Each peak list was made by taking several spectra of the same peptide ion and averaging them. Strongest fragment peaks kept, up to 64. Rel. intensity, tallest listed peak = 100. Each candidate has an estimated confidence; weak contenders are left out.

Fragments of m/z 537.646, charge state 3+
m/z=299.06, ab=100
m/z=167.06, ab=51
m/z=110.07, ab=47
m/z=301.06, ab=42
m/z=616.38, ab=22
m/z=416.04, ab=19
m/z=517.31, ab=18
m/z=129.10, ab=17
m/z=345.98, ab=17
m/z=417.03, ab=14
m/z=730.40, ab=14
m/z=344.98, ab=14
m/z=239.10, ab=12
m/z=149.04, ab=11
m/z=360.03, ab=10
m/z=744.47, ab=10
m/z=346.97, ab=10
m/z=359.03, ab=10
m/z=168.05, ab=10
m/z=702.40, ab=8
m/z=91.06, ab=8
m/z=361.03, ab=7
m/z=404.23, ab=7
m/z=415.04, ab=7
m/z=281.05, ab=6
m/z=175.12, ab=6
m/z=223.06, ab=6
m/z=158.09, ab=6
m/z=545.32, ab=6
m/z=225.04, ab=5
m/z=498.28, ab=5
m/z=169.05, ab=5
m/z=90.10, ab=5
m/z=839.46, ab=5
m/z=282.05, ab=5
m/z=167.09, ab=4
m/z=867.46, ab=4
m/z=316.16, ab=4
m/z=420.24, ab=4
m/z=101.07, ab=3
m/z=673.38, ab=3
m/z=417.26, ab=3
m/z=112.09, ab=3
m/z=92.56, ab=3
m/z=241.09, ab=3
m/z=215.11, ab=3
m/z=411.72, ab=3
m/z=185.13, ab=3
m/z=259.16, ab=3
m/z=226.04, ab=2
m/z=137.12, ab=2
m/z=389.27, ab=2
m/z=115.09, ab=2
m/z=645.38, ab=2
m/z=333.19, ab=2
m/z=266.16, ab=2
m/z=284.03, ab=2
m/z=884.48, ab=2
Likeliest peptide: RFIQQGHKVIATGR (prob. 0.99)
Modifications: none
Theoretical neutral mass: 1609.9165 Da
Bond coverage: 10 of 13
From protein: NADP-dependent 3-hydroxy acid dehydrogenase YdfG (ydfG, P39831)
Residues: 19-32
Organism: Escherichia coli
Marked peaks:
110.07	Imm-H
616.38	y6
517.31	y5
730.40	b6
744.47	y7
702.40	a6
404.23	y4
175.12	y1
158.09	y1-NH3
545.32	b4
498.28	b8++
839.46	a7
867.46	b7
316.16	y3-NH3
101.07	Imm-Q
673.38	b5
417.26	b3
112.09	Imm-R-NH3
215.11	y2-NH3
259.16	y5++
389.27	a3
645.38	a5
333.19	y3

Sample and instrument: Taxonomy: Escherichia coli. Peptides were fragmented with HCD.